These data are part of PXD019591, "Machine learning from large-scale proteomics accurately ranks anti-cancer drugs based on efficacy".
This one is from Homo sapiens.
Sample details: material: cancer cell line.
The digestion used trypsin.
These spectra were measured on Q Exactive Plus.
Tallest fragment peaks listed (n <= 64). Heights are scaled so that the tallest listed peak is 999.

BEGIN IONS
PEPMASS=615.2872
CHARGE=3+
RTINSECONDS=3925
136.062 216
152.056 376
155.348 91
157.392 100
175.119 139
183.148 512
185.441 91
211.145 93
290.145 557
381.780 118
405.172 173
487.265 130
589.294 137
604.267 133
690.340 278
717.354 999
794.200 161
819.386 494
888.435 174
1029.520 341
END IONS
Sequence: GS(+79.97)PPGPELPIETALDDR
P(correct): 0.99
Modifications: phosphorylation on S2; Monoisotopic mass: 1842.8401 Da; Mass error: -0.2 ppm; Intensity explained: 73%; Protein: Partitioning defective 3 homolog (PARD3, Q8TEW0); Observed mass: 1842.840 Da; Cleavage: one end was not made by the enzyme
Marked peaks: {"b8-H3PO4": 717.354, "y2": 290.145, "int LP-CO": 183.148, "y7": 819.386, "y9": 1029.520, "y6": 690.340, "y3": 405.172, "y1": 175.119, "y5": 589.294, "b7-H3PO4": 604.267, "int LP": 211.145}